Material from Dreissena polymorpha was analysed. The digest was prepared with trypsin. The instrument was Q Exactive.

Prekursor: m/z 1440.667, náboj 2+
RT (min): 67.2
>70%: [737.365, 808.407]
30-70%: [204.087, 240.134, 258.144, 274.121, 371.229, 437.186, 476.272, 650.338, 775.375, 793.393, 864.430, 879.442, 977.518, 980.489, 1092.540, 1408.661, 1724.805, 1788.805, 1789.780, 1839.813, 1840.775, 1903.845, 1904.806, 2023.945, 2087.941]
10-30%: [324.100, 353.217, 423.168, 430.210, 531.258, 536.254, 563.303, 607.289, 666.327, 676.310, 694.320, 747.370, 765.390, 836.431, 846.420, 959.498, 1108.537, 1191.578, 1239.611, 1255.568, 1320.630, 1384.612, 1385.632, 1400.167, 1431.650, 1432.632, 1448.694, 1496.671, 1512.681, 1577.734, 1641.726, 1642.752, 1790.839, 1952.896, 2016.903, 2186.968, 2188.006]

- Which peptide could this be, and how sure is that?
  EKLC(cam)YVALDFEQEM(ox)QTAASSSSLEK (confidence 99%)

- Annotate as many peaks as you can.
  y7 737.365, y8 808.407, y9 879.442, y17 1903.845, y19 2087.941, y19-CH4SO 2023.945, y6 650.338, b9 1092.540, b6 793.393, y10 980.489, y16 1788.805, b8 977.518, b6-H2O 775.375, b2-H2O 240.134, y17-CH4SO 1839.813, y16-CH4SO 1724.805, int(LC(cam)Y) 437.186, b2 258.144, b3 371.229, y4 476.272, b7 864.430, prec-CH4SO(2+) 1408.661, int(LC(cam)) 274.121, y12-CH4SO 1191.578, y5 563.303, y11 1108.537, int(C(cam)YV) 423.168, prec-H2O(2+) 1431.650, y12 1255.568, y18-CH4SO 1952.896, y14 1512.681, y13-CH4SO 1320.630, int(C(cam)Y) 324.100, b7-H2O 846.420, y18 2016.903, int(LC(cam)YV) 536.254, b8-H2O 959.498, y15-CH4SO 1577.734, b3-H2O 353.217, y13 1384.612, b5-H2O 676.310, b5 694.320, b4 531.258, a6 765.390, y15 1641.726, y14-CH4SO 1448.694, b10 1239.611, a7 836.431, a5 666.327

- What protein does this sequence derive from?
  Uncharacterized protein (DPMN_090898, A0A9D4L125), residues 227 to 251 (not unique: other genes encoding it, 2).

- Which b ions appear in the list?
  b2, b3, b4, b5, b6, b7, b8, b9 and b10.

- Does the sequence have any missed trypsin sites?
  1 missed: after K2.